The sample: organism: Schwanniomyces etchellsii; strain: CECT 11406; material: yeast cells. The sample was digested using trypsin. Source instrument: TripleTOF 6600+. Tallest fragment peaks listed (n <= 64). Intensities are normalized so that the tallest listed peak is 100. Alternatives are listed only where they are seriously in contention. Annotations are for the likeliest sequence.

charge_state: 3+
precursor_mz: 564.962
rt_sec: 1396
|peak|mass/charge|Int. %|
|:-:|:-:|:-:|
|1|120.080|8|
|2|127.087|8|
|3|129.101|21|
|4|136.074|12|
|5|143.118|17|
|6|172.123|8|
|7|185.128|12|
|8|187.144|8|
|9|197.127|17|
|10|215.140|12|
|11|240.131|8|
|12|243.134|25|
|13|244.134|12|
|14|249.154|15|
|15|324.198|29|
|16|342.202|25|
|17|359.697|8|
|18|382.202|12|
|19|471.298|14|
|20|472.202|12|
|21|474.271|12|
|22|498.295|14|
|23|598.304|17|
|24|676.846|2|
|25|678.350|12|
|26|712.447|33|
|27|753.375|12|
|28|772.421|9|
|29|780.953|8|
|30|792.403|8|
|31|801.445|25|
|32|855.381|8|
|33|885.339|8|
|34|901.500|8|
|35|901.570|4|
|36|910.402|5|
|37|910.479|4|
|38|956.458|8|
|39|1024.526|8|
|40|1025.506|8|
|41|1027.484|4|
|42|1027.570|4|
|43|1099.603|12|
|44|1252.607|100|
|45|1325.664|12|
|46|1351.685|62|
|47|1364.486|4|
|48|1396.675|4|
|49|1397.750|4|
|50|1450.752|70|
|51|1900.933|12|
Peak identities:
474.271  y4
598.304  y10++
1252.607  y11 +G
1351.685  y12 +V
1450.752  y13 +V
243.134  b2 +EL
342.202  b3 +V
498.295  b5 +VG
359.697  y6-H2O++
324.198  b3-H2O
215.140  a2
136.074  imm Y
Hits:
1. ELVVGGMDRVYEIGR [90%]
Chemical formula: C73H121N21O23S
Bonds covered: 5 of 14
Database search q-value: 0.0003
Neutral mass: 1691.864 Da